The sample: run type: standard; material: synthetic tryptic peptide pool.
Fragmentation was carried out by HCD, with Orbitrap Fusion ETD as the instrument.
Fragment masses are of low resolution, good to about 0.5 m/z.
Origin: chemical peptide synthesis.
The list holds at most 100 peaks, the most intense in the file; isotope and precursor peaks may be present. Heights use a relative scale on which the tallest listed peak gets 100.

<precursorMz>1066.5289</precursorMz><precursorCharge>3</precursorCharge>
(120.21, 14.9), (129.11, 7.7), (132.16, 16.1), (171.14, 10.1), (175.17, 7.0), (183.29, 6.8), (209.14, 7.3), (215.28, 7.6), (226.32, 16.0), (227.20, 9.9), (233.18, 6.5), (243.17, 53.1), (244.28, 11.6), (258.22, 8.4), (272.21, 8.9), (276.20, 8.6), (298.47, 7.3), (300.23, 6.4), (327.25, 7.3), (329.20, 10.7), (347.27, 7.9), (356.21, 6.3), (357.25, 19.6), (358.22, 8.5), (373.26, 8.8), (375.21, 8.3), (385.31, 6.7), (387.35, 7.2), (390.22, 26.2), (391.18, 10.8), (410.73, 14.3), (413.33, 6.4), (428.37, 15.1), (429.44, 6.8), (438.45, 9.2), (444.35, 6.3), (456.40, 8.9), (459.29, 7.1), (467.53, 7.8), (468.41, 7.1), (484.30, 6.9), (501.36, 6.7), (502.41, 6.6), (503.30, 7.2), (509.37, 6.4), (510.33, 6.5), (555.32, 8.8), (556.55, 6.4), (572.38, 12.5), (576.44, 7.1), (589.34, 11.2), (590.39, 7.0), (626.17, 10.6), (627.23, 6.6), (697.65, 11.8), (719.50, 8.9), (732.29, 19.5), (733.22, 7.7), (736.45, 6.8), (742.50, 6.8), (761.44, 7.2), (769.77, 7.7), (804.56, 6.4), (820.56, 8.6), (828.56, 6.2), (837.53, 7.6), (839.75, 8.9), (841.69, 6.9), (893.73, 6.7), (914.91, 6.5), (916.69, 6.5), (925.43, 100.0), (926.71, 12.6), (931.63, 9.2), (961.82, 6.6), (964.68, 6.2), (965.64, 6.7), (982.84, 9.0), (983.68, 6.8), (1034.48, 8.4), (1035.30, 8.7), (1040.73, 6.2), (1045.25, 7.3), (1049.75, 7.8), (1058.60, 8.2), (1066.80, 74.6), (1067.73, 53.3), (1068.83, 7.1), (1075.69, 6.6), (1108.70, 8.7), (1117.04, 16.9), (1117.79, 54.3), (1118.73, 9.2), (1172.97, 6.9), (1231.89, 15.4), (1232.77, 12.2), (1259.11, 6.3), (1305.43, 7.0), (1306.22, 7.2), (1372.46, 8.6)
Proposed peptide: NQFQAFTQPATDGLSEPDVFAIAPFRSSR, 99%
Modifications: none; Calculated mass: 3196.5578 Da; Mass error: +2.2 ppm; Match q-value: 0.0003
Identified fragments: imm(F) at 120.21, a2 at 215.28, b2 at 243.17, b3-NH3 at 373.26, y6^2 at 375.21, b3 at 390.22, y7^2 at 410.73, b5-NH3 at 572.38, y10^2 at 576.44, b5 at 589.34, y11^2 at 626.17, b6-NH3 at 719.50, y13^2 or y6-NH3 at 732.29, b6 at 736.45, y7 at 820.56, b7 at 837.53, y17^2 at 925.43, y18^2 at 982.84, a9 at 1034.48, y21^2 at 1117.04, y23^2 at 1231.89, y24^2 at 1305.43